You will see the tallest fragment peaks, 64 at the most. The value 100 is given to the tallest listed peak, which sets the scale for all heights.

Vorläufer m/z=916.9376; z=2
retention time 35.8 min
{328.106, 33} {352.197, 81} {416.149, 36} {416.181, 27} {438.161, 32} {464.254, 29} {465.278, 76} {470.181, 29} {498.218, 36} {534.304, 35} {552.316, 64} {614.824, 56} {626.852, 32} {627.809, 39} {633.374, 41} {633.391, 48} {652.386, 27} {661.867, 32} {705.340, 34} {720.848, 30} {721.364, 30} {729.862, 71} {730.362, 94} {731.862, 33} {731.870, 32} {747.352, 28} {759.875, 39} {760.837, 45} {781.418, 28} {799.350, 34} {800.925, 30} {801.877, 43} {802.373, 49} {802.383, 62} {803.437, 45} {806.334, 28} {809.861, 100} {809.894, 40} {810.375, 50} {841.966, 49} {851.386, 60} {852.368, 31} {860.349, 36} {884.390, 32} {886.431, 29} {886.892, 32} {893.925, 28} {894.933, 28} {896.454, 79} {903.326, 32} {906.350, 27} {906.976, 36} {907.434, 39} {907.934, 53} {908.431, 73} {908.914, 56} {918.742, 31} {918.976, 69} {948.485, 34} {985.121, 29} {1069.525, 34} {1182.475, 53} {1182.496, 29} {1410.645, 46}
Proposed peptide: ITHLSVEDSSEEDIMK
How sure: 90%
Could also be: none close
Modified residues: none | Formula: C76H125N19O31S | Calculated mass: 1831.8510 Da | Explained intensity: 24% | From protein: Uncharacterized protein (NEF87_004636, A0ABY6HYD1) | Location: 270-285 | Precursor neutral mass: 1831.861 Da | Residues whose order the peaks leave open: I1-T2, E7-S9, E11-K16
Ions assigned: b3 = 352.197, b4 = 465.278, b5-H2O = 534.304, b5 = 552.316, b6-H2O = 633.374, y14(2+) = 809.861, y7 = 851.386, parent-H2O(2+) = 907.934, parent-NH3(2+) = 908.431, b10 = 1069.525, y10 = 1182.475

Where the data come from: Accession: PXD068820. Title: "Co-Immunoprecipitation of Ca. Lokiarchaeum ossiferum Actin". The sample was taken from Candidatus Lokiarchaeum ossiferum. Sample details: material: formaldehyde-crosslinked cell lysate; treatment: IgG beads (control); extract: immunoprecipitation, on-bead digest. Protease: trypsin. Measured on timsTOF HT.